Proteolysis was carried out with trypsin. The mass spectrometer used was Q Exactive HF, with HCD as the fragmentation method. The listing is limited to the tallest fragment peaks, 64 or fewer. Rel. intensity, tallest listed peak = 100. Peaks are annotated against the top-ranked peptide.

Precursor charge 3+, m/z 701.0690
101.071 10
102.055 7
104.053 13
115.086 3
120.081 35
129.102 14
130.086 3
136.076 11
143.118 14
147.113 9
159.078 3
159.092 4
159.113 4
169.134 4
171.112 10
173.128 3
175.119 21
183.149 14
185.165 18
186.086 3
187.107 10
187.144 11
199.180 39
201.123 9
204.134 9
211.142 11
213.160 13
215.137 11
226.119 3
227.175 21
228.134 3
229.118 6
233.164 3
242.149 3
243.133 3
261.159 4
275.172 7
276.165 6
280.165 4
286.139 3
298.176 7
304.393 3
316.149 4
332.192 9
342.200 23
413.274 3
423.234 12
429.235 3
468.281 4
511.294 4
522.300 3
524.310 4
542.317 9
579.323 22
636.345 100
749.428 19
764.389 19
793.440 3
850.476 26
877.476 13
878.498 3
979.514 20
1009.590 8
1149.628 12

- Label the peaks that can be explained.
  175.119 [y1 +R], 276.165 [y2 +T], 423.234 [y3 +F], 522.300 [y4 +V], 579.323 [y5 +G], 636.345 [y6 +G], 749.428 [y7 +L], 850.476 [y8 +T], 979.514 [y9 +E], 1149.628 [y11 +GI], 227.175 [b2 +LL], 342.200 [b3 +D], 542.317 [b5 +VT], 1009.590 [b10], 524.310 [b5-H2O], 199.180 [a2], 143.118 [int. LG-CO], 171.112 [int. LG], 173.128 [int. VT-CO], 183.149 [int. PL-CO], 187.144 [int. TL-CO], 201.123 [int. VT], 211.142 [int. PL], 215.137 [int. TL], 228.134 [int. LGG], 229.118 [int. LD], 243.133 [int. IE], 280.165 [int. VTP-H2O], 298.176 [int. VTP], 316.149 [int. DVT], 429.235 [int. LDVT], 468.281 [int. PLSLG], 102.055 [imm. E], 120.081 [imm. F]

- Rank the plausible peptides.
  LLDVTPLSLGIETLGGVFTR
Posterior probability: 0.99
Alternative assignments: -